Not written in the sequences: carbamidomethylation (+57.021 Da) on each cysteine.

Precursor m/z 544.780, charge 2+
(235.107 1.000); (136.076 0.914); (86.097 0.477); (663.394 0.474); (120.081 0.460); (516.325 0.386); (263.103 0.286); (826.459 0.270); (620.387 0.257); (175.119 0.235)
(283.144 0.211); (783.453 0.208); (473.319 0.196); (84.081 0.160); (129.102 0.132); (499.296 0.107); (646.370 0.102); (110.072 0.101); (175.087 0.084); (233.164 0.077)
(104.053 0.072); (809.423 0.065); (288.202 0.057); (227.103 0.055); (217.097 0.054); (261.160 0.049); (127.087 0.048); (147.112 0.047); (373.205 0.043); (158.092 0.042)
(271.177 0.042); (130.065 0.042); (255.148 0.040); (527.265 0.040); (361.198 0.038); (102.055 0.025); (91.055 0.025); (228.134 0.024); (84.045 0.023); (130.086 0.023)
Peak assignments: 86.097 [Imm-L/I], 120.081 [Imm-F], 136.076 [Imm-Y], 158.092 [y1-NH3], 175.119 [y1], 235.107 [a2], 263.103 [b2], 271.177 [y2-NH3], 288.202 [y2], 499.296 [y4-NH3], 516.325 [y4], 646.370 [y5-NH3], 663.394 [y5], 809.423 [y6-NH3], 826.459 [y6]
Top candidate: DFYFGK[Carbamyl]LR
Estimated probability: 90%
Lower-ranked matches: none in contention
Modifications: carbamylation on K6 | Chemical formula: C52H73N13O13 | Explained intensity: 70% | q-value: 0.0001 | From protein: Microtubule-associated protein RP/EB family member 1 (DPMN_155014, A0A9D4J7I1) | Precursor neutral mass: 1087.545 Da | Order not fixed by the main ion series: D1-F2, G5-K6

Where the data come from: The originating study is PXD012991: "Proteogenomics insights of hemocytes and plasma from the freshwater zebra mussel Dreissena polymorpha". The sample was prepared from Dreissena polymorpha. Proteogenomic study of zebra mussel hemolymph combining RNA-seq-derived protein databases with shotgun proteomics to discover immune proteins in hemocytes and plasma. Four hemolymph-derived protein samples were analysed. Enzyme: trypsin. Instrument for these spectra: Q Exactive.